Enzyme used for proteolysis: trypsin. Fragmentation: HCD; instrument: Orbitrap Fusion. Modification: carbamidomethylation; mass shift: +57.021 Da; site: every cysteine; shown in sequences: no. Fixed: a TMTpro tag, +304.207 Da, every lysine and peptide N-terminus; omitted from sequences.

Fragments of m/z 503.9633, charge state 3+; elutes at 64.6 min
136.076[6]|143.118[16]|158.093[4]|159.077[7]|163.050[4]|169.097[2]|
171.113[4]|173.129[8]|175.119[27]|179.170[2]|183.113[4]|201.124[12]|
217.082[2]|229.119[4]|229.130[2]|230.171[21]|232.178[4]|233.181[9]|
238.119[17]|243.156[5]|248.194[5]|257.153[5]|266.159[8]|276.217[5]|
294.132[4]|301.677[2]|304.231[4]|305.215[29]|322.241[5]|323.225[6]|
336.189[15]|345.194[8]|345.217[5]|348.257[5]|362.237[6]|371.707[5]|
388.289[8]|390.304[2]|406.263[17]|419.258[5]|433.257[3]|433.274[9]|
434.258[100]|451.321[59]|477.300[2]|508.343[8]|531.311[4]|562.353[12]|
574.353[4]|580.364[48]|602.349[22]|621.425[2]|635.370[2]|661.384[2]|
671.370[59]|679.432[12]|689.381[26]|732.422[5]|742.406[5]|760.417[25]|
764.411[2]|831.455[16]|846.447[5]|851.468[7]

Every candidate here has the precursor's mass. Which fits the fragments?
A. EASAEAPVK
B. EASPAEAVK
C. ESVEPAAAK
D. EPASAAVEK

Which one? D, EPASAAVEK.

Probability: 99%
Explained peaks: 434.258 -> b1; 671.370 -> b4-H2O; 451.321 -> y1; 580.364 -> y2; 305.215 -> whole tag; 689.381 -> b4; 760.417 -> b5; 602.349 -> b3; 406.263 -> a1; 143.118 -> int. AV-CO; 831.455 -> b6; 201.124 -> int. VE-CO; 679.432 -> y3; 562.353 -> y2-H2O; 159.077 -> int. AS; 742.406 -> b5-H2O; 732.422 -> a5; 171.113 -> int. AV; 531.311 -> b2; 574.353 -> a3; 229.119 -> int. VE; 169.097 -> int. PA; 661.384 -> a4